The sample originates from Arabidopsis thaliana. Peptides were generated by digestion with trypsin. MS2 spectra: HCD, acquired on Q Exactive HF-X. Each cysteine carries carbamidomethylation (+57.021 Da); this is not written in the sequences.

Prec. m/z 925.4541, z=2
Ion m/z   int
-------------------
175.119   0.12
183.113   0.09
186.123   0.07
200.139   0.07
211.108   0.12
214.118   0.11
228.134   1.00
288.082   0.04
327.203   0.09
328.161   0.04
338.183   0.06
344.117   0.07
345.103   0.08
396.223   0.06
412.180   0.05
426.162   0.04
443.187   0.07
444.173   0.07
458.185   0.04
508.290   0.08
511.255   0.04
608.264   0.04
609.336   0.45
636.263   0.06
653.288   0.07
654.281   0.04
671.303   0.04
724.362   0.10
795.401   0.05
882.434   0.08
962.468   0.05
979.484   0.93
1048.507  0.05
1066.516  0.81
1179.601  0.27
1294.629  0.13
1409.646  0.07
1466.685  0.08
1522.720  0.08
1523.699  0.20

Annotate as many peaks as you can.
y1 +R = 175.12 | y2 +Y = 338.18 | y4 +GL = 508.29 | y5 +T = 609.34 | y6 +D = 724.36 | y7 +A = 795.40 | y8 +S = 882.43 | y9 +P = 979.48 | y10 +S = 1066.52 | y11 +I = 1179.60 | y12 +D = 1294.63 | y13 +N(deam) = 1409.65 | y14 +G = 1466.69 | y15 +G = 1523.70 | b2 +LN = 228.13 | b3 +V = 327.20 | b7 = 671.30 | y10-18 = 1048.51 | b2-17 = 211.11 | b7-18 = 653.29 | a2 = 200.14 | int(NV-28) = 186.12 | int(NV) = 214.12 | int(GN(deam)D) = 288.08 | int(NVGG) = 328.16 | int(GGN(deam)D) = 345.10

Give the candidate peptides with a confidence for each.
LNVGGN(deam)DISPSADTGLYR
Confidence in the match: 0.98

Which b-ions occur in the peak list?
b2, b3 and b7.

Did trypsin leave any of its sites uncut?
No missed cleavages.